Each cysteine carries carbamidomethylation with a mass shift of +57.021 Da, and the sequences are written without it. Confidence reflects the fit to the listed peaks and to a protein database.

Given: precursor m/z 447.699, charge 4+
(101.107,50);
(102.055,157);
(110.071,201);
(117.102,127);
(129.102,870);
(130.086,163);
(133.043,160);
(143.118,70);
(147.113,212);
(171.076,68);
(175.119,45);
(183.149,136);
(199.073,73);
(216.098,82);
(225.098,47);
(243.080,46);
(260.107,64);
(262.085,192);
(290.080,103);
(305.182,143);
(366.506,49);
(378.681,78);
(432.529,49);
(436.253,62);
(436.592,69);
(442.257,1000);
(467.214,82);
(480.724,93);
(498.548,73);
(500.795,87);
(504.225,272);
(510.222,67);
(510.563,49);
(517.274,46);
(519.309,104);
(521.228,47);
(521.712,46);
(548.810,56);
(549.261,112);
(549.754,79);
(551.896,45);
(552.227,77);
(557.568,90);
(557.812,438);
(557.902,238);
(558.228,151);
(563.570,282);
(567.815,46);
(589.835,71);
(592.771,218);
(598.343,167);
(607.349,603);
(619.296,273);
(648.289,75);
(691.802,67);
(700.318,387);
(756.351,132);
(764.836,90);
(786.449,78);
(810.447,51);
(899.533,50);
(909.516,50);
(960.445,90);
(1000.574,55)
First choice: VCESQSHGFHGLCNR
ID confidence: 99%
Modified residues: only the fixed ones
Chemical formula: C72H110N26O24S2
Bond coverage: 10 of 14
Measured neutral mass: 1786.767 Da
Order not shown by the fragments: S4-Q5, G8-F9, G11-L12, C13-N14
Fragment annotation: {"175.119": "y1", "225.098": "y3²⁺", "619.296": "y5", "756.351": "y6", "378.681": "y6²⁺", "960.445": "y8", "480.724": "y8²⁺", "549.261": "y9²⁺", "366.506": "y9³⁺", "592.771": "y10²⁺", "700.318": "y12²⁺", "467.214": "y12³⁺", "764.836": "y13²⁺", "510.222": "y13³⁺", "563.570": "y14³⁺", "260.107": "b2", "648.289": "y11-NH3²⁺", "691.802": "y12-NH3²⁺", "102.055": "immonium E", "110.071": "immonium H", "133.043": "immonium C(cam)"}
Likely also present: KVNTLIRPDGTK/3 at m/z 447.93, with y1 147.113, y3 305.182, y7 786.449, y8 899.533, y9 1000.574

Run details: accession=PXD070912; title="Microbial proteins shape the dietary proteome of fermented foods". The sample: material: tempeh; extract: SDS lysate, S-Trap tryptic peptides. Proteolysis was carried out with trypsin. How were the spectra acquired? On Orbitrap Exploris 480, using HCD.